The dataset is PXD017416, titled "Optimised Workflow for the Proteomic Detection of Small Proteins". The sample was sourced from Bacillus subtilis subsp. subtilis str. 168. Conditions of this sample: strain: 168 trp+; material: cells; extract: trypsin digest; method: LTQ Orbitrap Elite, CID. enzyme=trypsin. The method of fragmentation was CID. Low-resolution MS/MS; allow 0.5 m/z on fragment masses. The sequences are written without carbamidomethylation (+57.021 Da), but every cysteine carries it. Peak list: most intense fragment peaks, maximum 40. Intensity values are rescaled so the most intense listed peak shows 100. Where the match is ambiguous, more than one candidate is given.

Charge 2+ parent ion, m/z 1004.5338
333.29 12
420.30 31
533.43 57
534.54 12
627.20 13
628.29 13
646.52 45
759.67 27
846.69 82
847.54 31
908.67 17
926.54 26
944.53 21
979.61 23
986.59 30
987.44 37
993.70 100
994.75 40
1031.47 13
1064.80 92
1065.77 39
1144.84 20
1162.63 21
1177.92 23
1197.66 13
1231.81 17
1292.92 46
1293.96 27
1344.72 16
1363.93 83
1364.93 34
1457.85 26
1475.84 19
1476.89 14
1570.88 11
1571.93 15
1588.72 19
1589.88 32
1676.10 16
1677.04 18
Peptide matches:
- TLDDTVADLAFSLILSSAR	99%
Theoretical neutral mass: 2007.0524 Da | Mass error: +0.3 ppm | Bond coverage: 11 of 18 | From protein: Probable 2-ketogluconate reductase (yvcT, O32264) | Position in protein: 101-119 | Species: Bacillus subtilis | Neutral mass: 2007.053 Da | Residues whose order the peaks leave open: T1-V6, S17-R19
Peak annotations: 333.29 y3; 420.30 y4; 533.43 y5; 646.52 y6; 759.67 y7; 846.69 y8; 993.70 y9; 1064.80 y10; 1177.92 y11; 1292.92 y12; 1363.93 y13; 944.53 b9; 1162.63 b11; 1475.84 b14; 1588.72 b15; 1676.10 b16; 926.54 b9-H2O; 1144.84 b11-H2O; 1231.81 b12-H2O; 1344.72 b13-H2O; 1457.85 b14-H2O; 1570.88 b15-H2O; 534.54 y5 iso1; 847.54 y8 iso1; 994.75 y9 iso1; 1065.77 y10 iso1; 1293.96 y12 iso1; 1364.93 y13 iso1; 1476.89 b14 iso1; 1677.04 b16 iso1